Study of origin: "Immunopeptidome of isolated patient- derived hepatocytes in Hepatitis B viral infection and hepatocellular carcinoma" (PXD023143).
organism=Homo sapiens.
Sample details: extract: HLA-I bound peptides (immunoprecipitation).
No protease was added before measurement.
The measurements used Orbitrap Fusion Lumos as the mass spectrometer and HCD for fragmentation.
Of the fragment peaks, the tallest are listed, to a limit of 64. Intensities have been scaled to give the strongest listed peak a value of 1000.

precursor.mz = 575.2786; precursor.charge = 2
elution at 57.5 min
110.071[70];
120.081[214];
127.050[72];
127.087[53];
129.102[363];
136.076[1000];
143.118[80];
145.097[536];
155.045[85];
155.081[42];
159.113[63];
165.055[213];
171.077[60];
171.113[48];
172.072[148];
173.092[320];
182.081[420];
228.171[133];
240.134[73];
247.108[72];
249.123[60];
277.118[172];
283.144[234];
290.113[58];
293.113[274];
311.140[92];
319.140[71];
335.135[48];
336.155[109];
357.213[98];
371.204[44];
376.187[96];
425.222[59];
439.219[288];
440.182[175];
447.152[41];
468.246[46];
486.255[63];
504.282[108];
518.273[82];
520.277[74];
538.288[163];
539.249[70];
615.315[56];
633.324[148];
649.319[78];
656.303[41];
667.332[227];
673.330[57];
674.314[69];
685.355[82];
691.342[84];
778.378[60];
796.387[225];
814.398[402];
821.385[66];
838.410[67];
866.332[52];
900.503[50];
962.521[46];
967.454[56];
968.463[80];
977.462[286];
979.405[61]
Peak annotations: 120.081 = imm F; 136.076 = imm Y; 145.097 = a2; 155.081 = b2-18; 173.092 = b2; 182.081 = y1; 228.171 = internal VK; 249.123 = internal FE-28; 277.118 = internal FE; 283.144 = internal YF-28; 293.113 = y2-18; 311.140 = internal YF; 336.155 = b3; 357.213 = internal EVK; 376.187 = internal FEV; 439.219 = y3; 440.182 = internal YFE; 486.255 = internal EVKE; 504.282 = internal FEVK; 520.277 = y4-18; 538.288 = y4; 539.249 = internal YFEV; 649.319 = y5-18; 667.332 = y5; 796.387 = y6-18; 814.398 = y6; 977.462 = y7
Top candidate: TAYFEVKEY
ID confidence: very high
Modifications: none
Error: +3.2 ppm
Explained intensity: 67%
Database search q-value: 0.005
Protein: Complement C5 (C5, P01031)
Protein positions: 214-222
Taxon: Homo sapiens
Residues whose order the peaks leave open: T1-A2, K7-E8
Apparently also in the isolation window: GNYEKVFEY, 2+, precursor 574.77. Ions: 172.072 = b2; 335.135 = b3; 685.355 = y5; 691.342 = b6; 838.410 = b7; 967.454 = b8